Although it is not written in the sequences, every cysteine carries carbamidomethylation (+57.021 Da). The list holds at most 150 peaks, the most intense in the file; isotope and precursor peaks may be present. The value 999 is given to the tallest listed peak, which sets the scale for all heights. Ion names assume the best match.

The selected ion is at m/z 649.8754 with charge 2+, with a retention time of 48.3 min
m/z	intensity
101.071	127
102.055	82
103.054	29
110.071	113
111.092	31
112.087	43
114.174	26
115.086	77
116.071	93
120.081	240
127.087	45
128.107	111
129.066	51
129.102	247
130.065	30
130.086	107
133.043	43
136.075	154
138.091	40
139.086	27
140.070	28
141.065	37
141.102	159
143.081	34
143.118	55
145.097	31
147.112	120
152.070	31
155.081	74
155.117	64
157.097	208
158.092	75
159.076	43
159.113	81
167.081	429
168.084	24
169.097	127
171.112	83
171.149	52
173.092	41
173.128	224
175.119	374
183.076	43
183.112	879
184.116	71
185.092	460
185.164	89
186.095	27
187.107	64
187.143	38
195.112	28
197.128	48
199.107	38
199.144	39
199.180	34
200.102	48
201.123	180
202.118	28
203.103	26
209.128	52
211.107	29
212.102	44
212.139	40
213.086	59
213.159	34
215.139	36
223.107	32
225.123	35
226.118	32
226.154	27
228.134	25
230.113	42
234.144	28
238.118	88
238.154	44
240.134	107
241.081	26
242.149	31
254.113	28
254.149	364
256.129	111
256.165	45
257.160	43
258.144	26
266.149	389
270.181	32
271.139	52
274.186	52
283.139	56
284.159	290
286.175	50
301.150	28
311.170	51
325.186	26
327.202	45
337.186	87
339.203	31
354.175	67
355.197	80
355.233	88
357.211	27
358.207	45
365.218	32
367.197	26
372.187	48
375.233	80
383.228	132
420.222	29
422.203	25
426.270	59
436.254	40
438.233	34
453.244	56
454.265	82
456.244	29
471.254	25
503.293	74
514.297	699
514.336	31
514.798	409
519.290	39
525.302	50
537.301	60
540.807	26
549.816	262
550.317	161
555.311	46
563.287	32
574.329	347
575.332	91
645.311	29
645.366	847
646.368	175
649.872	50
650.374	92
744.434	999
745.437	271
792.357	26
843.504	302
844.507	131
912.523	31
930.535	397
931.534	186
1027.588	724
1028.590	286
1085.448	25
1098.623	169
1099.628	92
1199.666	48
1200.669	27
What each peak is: 101.071 imm(Q); 112.087 imm(R-NH3); 115.086 int. AA-CO; 141.102 int. AP-CO; 143.081 int. AA; 143.118 int. VA-CO; 145.097 int. TA-CO; 155.081 int. TA-H2O; 157.097 int. PS-CO; 158.092 y1-NH3; 159.113 int. SV-CO; 167.081 int. PS-H2O; 168.084 int. PS-H2O 13C; 169.097 int. AP; 171.112 int. VA; 171.149 int. VV-CO; 173.092 int. TA; 173.128 a2; 175.119 y1; 183.112 b2-H2O; 184.116 b2-H2O 13C; 185.092 int. PS; 186.095 int. PS 13C; 187.107 int. SV; 199.144 int. VV; 200.102 int. AQ; 201.123 b2; 202.118 int. QT-CO; 212.102 int. QT-H2O; 230.113 int. QT; 238.118 int. APS-H2O; 242.149 int. VAA; 254.149 b3-H2O; 256.129 int. APS; 257.160 y2-NH3; 266.149 int. PSV-H2O; 270.181 int. VVA; 271.139 int. AAQ; 274.186 y2; 283.139 int. AQT-H2O; 284.159 int. PSV; 286.175 int. SVV; 301.150 int. AQT; 355.197 int. APSV; 357.211 int. SVVA; 358.207 y3-NH3; 372.187 int. AAQT; 375.233 y3; 383.228 int. PSVV; 438.233 b5-H2O; 454.265 int. PSVVA; 456.244 b5; 503.293 y4; 514.297 y10²⁺; 514.798 y10²⁺ 13C; 525.302 int. PSVVAA; 537.301 b6-H2O; 540.807 y11-H2O²⁺; 549.816 y11²⁺; 550.317 y11²⁺ 13C; 555.311 b6; 574.329 y5; 575.332 y5 13C; 645.366 y6; 646.368 y6 13C; 649.872 precursor²⁺; 744.434 y7; 745.437 y7 13C; 843.504 y8; 844.507 y8 13C; 912.523 y9-H2O; 930.535 y9; 931.534 y9 13C; 1027.588 y10; 1028.590 y10 13C; 1098.623 y11; 1099.628 y11 13C; 1199.666 y12; 1200.669 y12 13C
Likeliest peptide: VTAPSVVAAQTVR, 0.99
Modified residues: none; Elemental formula: C56H99N17O18; Calculated mass: 1297.7354 Da; Backbone bonds with an ion: 12 of 12; Measured neutral mass: 1297.736 Da; Residues whose order the peaks leave open: none

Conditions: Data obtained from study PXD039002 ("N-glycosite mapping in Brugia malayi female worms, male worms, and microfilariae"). The specimen is from Brugia malayi. The sample: material: microfilariae; time: microfilariae; treatment: PNGase F deglycosylation in 18O water; extract: total tryptic peptides (no enrichment). Digest: trypsin. Peptides were fragmented with HCD and the spectra were recorded on Q Exactive.